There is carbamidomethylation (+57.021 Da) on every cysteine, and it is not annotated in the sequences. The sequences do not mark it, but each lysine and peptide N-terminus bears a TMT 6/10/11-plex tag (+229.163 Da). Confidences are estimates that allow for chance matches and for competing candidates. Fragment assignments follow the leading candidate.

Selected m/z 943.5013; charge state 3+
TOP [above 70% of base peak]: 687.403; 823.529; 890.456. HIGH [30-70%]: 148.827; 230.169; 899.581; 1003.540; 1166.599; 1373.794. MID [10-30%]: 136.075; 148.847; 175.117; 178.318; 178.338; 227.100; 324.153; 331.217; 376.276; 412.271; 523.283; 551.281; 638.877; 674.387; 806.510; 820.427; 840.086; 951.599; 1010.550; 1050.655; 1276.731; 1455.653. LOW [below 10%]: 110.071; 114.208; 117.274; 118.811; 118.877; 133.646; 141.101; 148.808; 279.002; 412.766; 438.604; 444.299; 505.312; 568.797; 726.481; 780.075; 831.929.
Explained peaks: y1+ = 175.117, y4+ = 726.481, y5+ = 823.529, y5++ = 412.271, y6+ = 951.599, y7+ = 1050.655, y9+ = 1276.731, y9++ = 638.877, y10+ = 1373.794, y10++ = 687.403, y12++ = 831.929, b1+ = 331.217, b2+ = 444.299, b4+ = 674.387, b6+ = 890.456, b7+ = 1003.540, b8+ = 1166.599, b10+ = 1455.653, y5-NH3+ = 806.510, int EP = 227.100, int EPP = 324.153, int PPEVQ = 551.281, imm. Y = 136.075, cleaved tag = 230.169
Top hit: TLTETDLYCEPPEVQPPPKR, very strong
Mods: only the fixed ones; Calculated monoisotopic mass: 2827.4832 Da; Error: -0.4 ppm; Species: Homo sapiens; Order not shown by the fragments: T3-E4, T5-D6, C9-E10, P12-E13, P17-K19

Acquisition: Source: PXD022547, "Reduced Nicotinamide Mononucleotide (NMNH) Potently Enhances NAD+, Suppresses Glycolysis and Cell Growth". The sample comes from Homo sapiens. Conditions of this sample: material: cultured cells. Proteolysis: trypsin. Tandem mass spectra were obtained on Orbitrap Fusion Lumos by means of HCD fragmentation.